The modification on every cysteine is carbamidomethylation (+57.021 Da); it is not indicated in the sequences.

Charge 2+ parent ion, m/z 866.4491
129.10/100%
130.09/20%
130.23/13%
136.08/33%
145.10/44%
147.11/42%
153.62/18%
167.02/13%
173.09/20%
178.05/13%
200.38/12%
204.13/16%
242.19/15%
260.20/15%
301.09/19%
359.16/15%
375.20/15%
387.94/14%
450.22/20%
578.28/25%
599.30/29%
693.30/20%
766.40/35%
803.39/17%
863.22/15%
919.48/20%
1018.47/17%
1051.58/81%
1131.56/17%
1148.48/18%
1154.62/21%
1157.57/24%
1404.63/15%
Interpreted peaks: y(1)-H2O = 129.10; y(1)-NH3 = 130.09; y(1) = 147.11; b(2) = 242.19; y(4) = 450.22; y(5) = 578.28; y(6) = 693.30; y(8) = 919.48; b(10) = 1154.62; y(10) = 1157.57
Ranked matches: {"LKAFDHTILDQSSEK": 0.99}
Mods: none
Chemical formula: C76H122N20O26
Explained intensity: 38%
Backbone bonds with an ion: 7 of 14
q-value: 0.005
Neutral mass: 1730.884 Da
Order not fixed by the main ion series: L1-K2, A3-D5, H6-T7, S12-E14

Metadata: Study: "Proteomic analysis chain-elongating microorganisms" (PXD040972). Experimental condition: organism: Clostridium kluyveri-dominated enrichment culture; material: cell pellet; medium: mineral medium. For digestion, trypsin was used. Mass spectrometer: Q Exactive. Fragmentation method: HCD.